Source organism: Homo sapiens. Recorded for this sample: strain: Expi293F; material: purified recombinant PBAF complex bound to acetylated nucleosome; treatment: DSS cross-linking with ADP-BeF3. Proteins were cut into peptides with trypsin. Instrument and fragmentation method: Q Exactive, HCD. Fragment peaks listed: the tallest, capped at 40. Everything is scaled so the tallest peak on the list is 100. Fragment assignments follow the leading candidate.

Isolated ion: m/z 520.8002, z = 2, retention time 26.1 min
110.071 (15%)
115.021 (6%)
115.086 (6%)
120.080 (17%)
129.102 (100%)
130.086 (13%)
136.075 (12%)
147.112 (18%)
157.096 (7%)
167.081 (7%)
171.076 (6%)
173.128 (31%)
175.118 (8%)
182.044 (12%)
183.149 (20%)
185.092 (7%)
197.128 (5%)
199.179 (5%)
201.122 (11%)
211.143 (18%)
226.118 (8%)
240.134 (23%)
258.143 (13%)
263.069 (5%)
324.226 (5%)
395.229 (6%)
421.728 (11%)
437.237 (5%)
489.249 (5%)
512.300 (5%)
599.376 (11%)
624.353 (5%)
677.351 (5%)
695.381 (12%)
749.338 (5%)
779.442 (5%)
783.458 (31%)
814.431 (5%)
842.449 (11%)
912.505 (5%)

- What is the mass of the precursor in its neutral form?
  The value is 1039.586 Da, the product of (m/z − 1.00728) and 2.

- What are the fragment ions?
  147.112 -> y1 +K; 599.376 -> y5; 783.458 -> y7 +PS; 912.505 -> y8 +E; 258.143 -> b2 +KE; 129.102 -> y1-H2O; 130.086 -> y1-NH3; 240.134 -> b2-H2O; 324.226 -> int. PLL; 395.229 -> int. PSPL

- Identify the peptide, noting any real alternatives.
  * KEPSPLLEK: confident

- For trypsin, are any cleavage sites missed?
  The sequence shows 1: after K1.